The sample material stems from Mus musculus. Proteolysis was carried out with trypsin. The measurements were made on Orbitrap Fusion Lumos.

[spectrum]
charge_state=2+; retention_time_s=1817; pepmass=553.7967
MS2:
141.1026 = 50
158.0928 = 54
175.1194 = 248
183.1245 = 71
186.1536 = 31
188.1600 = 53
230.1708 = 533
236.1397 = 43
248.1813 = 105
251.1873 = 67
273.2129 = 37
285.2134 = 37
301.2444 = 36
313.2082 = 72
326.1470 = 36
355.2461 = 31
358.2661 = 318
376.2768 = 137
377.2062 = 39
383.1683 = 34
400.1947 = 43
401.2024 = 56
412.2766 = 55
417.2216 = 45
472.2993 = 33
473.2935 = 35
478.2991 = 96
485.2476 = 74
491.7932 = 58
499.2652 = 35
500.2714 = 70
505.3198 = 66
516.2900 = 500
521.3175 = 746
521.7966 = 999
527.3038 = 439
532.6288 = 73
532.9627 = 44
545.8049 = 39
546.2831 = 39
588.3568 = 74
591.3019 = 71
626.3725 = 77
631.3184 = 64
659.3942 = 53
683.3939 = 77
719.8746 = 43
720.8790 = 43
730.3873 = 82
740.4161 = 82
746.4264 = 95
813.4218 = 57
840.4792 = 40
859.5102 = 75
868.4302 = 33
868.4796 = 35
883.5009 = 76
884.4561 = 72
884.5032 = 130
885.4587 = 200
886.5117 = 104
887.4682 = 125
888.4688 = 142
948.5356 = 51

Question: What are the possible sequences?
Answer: [TMT6plex]-M[Oxidation]VDVGGQR
Match confidence: 0.99

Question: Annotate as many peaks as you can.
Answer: 158.0928 -> y1-NH3+; 175.1194 -> y1+; 230.1708 -> intact tag; 377.2062 -> b1+; 400.1947 -> y4-NH3+; 412.2766 -> b2-CH4SO+; 417.2216 -> y4+; 499.2652 -> y5-NH3+; 516.2900 -> y5+; 521.7966 -> precursor-CH4SO++; 527.3038 -> b3-CH4SO+; 591.3019 -> b3+; 626.3725 -> b4-CH4SO+; 631.3184 -> y6+; 683.3939 -> b5-CH4SO+; 730.3873 -> y7+; 740.4161 -> b6-CH4SO+; 868.4796 -> b7-CH4SO+

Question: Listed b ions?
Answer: b1 and b3.

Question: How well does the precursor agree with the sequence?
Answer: Theory gives m/z 553.7949; the error is then +3.2 ppm.

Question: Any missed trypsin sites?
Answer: No site was missed.